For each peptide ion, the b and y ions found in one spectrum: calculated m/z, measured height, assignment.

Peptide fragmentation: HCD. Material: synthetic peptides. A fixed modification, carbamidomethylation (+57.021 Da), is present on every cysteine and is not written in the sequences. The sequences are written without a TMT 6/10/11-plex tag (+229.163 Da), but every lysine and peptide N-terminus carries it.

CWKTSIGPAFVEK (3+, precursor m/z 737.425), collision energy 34
376.276 57 y1
390.201 20 b1
460.276 12 y6²⁺
467.273 16 b3²⁺
488.787 4 y7²⁺
505.318 60 y2
517.797 23 b4²⁺
561.312 100 b5²⁺
576.280 6 b2
604.387 61 y3
617.855 76 b6²⁺
646.365 86 b7²⁺
694.892 8 b8²⁺
730.410 58 b9²⁺
751.455 40 y4
803.944 27 b10²⁺
817.998 8 y11²⁺
822.492 13 y5
853.479 14 b11²⁺
911.037 11 y12²⁺
918.000 10 b12²⁺
919.545 30 y6
933.538 4 b3
976.567 49 y7
1089.651 8 y8
1121.618 5 b5
1176.683 5 y9
1234.702 6 b6
1277.730 5 y10
1291.723 7 b7

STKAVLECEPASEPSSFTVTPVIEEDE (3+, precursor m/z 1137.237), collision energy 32
148.060 7 y1
263.087 15 y2
392.130 10 y3
473.310 10 b5²⁺
521.173 7 y4
529.852 10 b6²⁺
594.374 17 b7²⁺
634.257 15 y5
674.389 17 b8²⁺
738.910 61 b9²⁺
787.437 16 b10²⁺
822.955 43 b11²⁺
830.378 53 y7
846.545 6 b4
866.471 27 b12²⁺
930.992 100 b13²⁺
945.613 14 b5
1023.035 7 b15²⁺
1066.551 7 b16²⁺
1140.085 9 b17²⁺
1187.740 10 b7
1190.609 17 b18²⁺
1240.143 9 b19²⁺
1290.667 5 b20²⁺
1347.771 6 b8
1476.813 17 b9

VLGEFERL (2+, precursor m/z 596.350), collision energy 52
132.102 6 y1
288.203 28 y2
329.239 100 b1
417.246 2 y3
442.323 33 b2
499.344 51 b3
564.314 6 y4
628.387 49 b4
750.378 13 y6
775.455 4 b5
863.462 2 y7

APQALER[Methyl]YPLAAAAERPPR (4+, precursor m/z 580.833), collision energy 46
175.119 56 y1
263.166 14 y4²⁺
272.172 14 y2
301.207 100 b1
363.206 3 y6²⁺
369.224 74 y3
398.260 6 b2
398.725 3 y7²⁺
434.243 6 y8²⁺
469.762 9 y9²⁺
494.616 3 y13³⁺
505.303 24 b7²⁺
525.326 8 y4
526.304 5 y10²⁺
526.319 55 b3
574.830 29 y11²⁺
575.325 18 y15³⁺
586.835 16 b8²⁺
597.356 51 b4
635.361 4 b9²⁺
654.368 4 y5
656.362 11 y12²⁺
674.041 10 y18³⁺
691.903 12 b10²⁺
710.440 12 b5
725.405 4 y6
727.422 14 b11²⁺
741.420 2 y13²⁺
762.940 7 b12²⁺
796.442 6 y7
798.459 5 b13²⁺
839.482 9 b6
867.480 4 y8
898.002 2 y16²⁺
898.499 3 b15²⁺
938.517 5 y9
1148.653 3 y11

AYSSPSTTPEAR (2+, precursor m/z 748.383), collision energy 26
175.119 30 y1
246.156 100 y2
301.207 45 b1
464.271 30 b2
472.251 17 y4
551.303 21 b3
573.299 4 y5
638.335 45 b4
822.419 5 b6
858.432 42 y8
923.467 11 b7
945.464 21 y9
1024.515 51 b8
1032.496 36 y10
1195.559 43 y11
1250.610 74 b10
1321.647 15 b11

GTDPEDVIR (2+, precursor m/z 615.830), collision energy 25
175.119 12 y1
287.192 1 b1
288.203 1 y2
387.271 25 y3
502.298 6 y4
503.266 100 b3
728.394 73 y6
844.389 18 b6
943.457 4 b7
944.468 2 y8
1056.541 5 b8

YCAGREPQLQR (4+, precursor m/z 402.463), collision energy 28
175.119 7 y1
303.178 5 y2
321.190 2 y5²⁺
405.540 9 y10³⁺
416.262 10 y3
492.273 35 y8²⁺
527.791 100 y9²⁺
544.320 2 y4
553.264 7 b2
596.293 4 b8²⁺
607.807 6 y10²⁺
641.373 3 y5
770.416 2 y6

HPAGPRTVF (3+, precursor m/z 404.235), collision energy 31
166.086 17 y1
184.118 11 b1²⁺
232.645 5 b2²⁺
268.163 4 b3²⁺
296.674 3 b4²⁺
367.229 100 b1
422.737 7 y8²⁺
423.251 10 b6²⁺
473.775 9 b7²⁺
522.303 2 y4
523.309 5 b8²⁺
535.319 2 b3
592.340 4 b4
619.356 16 y5
676.378 81 y6
747.415 58 y7
844.468 13 y8